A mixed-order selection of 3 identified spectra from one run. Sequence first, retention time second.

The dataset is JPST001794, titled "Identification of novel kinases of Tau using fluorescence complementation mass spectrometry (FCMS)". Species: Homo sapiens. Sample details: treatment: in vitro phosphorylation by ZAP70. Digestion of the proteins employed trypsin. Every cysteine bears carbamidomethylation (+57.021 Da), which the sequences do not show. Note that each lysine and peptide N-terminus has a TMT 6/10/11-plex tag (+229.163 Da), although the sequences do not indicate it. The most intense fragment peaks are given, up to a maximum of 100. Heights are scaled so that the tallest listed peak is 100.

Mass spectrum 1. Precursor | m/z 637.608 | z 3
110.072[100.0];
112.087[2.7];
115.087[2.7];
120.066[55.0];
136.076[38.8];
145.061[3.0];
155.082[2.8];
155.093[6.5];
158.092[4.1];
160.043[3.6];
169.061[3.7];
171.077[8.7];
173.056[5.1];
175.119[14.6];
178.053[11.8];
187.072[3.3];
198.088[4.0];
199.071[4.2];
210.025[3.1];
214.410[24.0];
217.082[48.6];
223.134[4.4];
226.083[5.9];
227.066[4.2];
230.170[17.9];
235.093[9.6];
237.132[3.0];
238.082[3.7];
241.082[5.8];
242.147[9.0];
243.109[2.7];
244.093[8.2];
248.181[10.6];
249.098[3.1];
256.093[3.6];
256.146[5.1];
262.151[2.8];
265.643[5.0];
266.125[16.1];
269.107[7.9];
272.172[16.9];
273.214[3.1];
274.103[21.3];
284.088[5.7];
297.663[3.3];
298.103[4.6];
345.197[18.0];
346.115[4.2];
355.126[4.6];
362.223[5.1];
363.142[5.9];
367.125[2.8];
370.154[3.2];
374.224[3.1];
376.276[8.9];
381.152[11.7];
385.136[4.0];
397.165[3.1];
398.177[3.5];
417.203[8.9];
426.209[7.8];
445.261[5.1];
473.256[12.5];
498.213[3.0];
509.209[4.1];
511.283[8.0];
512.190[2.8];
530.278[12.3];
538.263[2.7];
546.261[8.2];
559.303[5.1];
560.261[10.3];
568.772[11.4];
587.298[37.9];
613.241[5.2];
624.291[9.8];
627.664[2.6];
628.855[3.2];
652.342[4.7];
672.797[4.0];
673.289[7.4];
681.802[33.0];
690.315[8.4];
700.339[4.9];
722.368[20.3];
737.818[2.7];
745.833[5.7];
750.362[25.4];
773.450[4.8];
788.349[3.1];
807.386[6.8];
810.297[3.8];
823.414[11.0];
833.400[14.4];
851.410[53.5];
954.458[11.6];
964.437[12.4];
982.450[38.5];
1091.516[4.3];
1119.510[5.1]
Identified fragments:
| m/z | ion |
|---|---|
| 120.066 | y1 +T |
| 235.093 | y2 +D |
| 345.197 | b1 +D |
| 473.256 | b2 +Q |
| 530.278 | b3 +G |
| 587.298 | b4 +G |
| 750.362 | b5 +Y |
| 851.410 | b6 +T |
| 982.450 | b7 +M |
| 1119.510 | b8 +H |
| 560.261 | b8^2 |
| 624.291 | b9^2 +Q |
| 681.802 | b10^2 +D |
| 745.833 | b11^2 +Q |
| 217.082 | y2-H2O |
| 274.103 | y3-H2O |
| 833.400 | b6-H2O |
| 964.437 | b7-H2O |
| 672.797 | b10-H2O^2 |
| 673.289 | b10-NH3^2 |
| 445.261 | a2 |
| 559.303 | a4 |
| 722.368 | a5 |
| 823.414 | a6 |
| 954.458 | a7 |
| 1091.516 | a8 |
| 145.061 | int GD-CO |
| 169.061 | int EG-H2O |
| 173.056 | int GD |
| 187.072 | int EG |
| 243.109 | int QGG |
| 244.093 | int QD |
| 266.125 | int HQ |
| 269.107 | int MH |
| 370.154 | int TMH |
| 381.152 | int HQD |
| 397.165 | int MHQ |
| 498.213 | int TMHQ |
| 509.209 | int HQDQ |
| 512.190 | int MHQD |
| 110.072 | imm(H) |
| 136.076 | imm(Y) |
| 230.170 | cleaved tag |
Assignment: DQGGYTMHQDQEGDT, firm, 99%
Eluted at 29.5 min

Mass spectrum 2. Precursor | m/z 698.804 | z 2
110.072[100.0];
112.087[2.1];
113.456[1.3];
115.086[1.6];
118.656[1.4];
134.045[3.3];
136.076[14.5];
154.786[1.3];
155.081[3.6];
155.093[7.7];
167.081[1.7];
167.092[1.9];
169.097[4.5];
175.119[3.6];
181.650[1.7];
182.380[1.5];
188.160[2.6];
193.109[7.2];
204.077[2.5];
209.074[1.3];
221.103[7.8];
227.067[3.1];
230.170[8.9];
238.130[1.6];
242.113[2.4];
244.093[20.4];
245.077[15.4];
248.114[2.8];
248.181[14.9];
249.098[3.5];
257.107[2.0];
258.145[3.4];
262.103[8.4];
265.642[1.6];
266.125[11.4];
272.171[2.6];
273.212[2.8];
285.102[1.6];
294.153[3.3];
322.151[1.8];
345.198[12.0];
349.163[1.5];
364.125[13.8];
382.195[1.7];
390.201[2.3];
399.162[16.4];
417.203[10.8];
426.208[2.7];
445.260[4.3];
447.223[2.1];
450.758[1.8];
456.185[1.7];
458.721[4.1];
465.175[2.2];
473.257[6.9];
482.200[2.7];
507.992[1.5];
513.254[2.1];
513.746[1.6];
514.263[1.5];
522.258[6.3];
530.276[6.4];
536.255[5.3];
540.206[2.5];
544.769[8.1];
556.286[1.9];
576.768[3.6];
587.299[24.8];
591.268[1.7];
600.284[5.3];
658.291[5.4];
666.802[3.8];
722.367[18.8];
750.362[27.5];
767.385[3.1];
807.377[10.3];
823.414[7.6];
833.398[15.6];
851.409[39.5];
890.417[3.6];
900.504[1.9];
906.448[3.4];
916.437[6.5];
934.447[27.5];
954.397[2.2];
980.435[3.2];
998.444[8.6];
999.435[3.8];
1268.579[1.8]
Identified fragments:
| m/z | ion |
|---|---|
| 134.045 | y1 +D |
| 262.103 | y2 +Q |
| 399.162 | y3 +H |
| 345.198 | b1 +D |
| 473.257 | b2 +Q |
| 530.276 | b3 +G |
| 587.299 | b4 +G |
| 750.362 | b5 +Y |
| 851.409 | b6 +T |
| 998.444 | b7 +M(+15.99) |
| 244.093 | y2-H2O |
| 245.077 | y2-NH3 |
| 482.200 | y4-CH4SO |
| 513.254 | b3-NH3 |
| 833.398 | b6-H2O |
| 934.447 | b7-CH4SO |
| 980.435 | b7-H2O |
| 445.260 | a2 |
| 722.367 | a5 |
| 823.414 | a6 |
| 666.802 | precursor-CH4SO^2 |
| 238.130 | int HQ-CO |
| 257.107 | int M(+15.99)H-CO |
| 266.125 | int HQ |
| 285.102 | int M(+15.99)H |
| 110.072 | imm(H) |
| 136.076 | imm(Y) |
| 230.170 | cleaved tag |
Assignment: DQGGYTM(+15.99)HQD, firm, 99%
Eluted at 22.8 min

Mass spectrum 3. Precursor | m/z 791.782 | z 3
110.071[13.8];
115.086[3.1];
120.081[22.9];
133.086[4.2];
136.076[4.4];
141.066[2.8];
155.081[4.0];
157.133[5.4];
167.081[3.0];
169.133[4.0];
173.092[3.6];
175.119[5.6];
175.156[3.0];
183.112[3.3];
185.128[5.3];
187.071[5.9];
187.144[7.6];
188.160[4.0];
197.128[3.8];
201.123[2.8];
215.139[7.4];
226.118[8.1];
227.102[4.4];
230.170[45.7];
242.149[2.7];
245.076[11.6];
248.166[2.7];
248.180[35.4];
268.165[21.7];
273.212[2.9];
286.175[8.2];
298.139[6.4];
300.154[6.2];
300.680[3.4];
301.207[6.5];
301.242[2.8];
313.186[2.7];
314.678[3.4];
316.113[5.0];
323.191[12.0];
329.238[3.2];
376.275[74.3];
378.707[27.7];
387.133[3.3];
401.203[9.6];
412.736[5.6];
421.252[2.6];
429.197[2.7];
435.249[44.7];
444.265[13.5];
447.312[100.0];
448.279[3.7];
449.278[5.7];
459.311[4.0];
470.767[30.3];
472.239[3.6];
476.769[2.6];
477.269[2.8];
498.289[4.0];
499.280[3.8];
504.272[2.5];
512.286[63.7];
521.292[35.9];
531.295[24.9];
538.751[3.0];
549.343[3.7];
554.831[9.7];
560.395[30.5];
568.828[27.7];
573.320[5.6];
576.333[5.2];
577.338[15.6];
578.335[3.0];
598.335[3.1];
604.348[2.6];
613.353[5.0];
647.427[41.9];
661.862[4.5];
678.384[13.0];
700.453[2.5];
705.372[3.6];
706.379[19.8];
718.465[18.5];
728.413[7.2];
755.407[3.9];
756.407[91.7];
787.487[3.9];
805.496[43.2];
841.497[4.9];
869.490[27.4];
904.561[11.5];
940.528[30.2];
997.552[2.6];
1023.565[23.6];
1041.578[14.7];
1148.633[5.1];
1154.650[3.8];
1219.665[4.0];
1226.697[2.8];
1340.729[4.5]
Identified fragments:
| m/z | ion |
|---|---|
| 376.275 | y1 +K |
| 447.312 | y2 +A |
| 560.395 | y3 +L |
| 647.427 | y4 +S |
| 718.465 | y5 +A |
| 805.496 | y6 +S |
| 904.561 | y7 +V |
| 1148.633 | y9 +DE |
| 1219.665 | y10 +A |
| 329.238 | b1 +V |
| 444.265 | b2 +D |
| 531.295 | b3 +S |
| 756.407 | b5 +PQ |
| 869.490 | b6 +L |
| 940.528 | b7 +A |
| 1041.578 | b8 +T |
| 1154.650 | b9 +L |
| 1340.729 | b11 +AD |
| 700.453 | y5-H2O |
| 787.487 | y6-H2O |
| 1023.565 | b8-H2O |
| 301.242 | a1 |
| 728.413 | a5 |
| 841.497 | a6 |
| 155.081 | int AT-H2O |
| 157.133 | int LA-CO |
| 173.092 | int AT |
| 183.112 | int SL-H2O |
| 185.128 | int LA |
| 187.071 | int AD |
| 187.144 | int TL-CO |
| 197.128 | int TL-H2O |
| 201.123 | int SL |
| 215.139 | int TL |
| 226.118 | int PQ |
| 242.149 | int QL |
| 245.076 | int DE |
| 268.165 | int LAT-H2O |
| 286.175 | int LAT |
| 300.154 | int LAD |
| 313.186 | int QLA |
| 316.113 | int ADE |
| 401.203 | int TLAD |
| 429.197 | int LADE |
| 230.170 | cleaved tag |
Assignment: VDSPQLATLADEVSASLAK, firm, 99%
Eluted at 73.9 min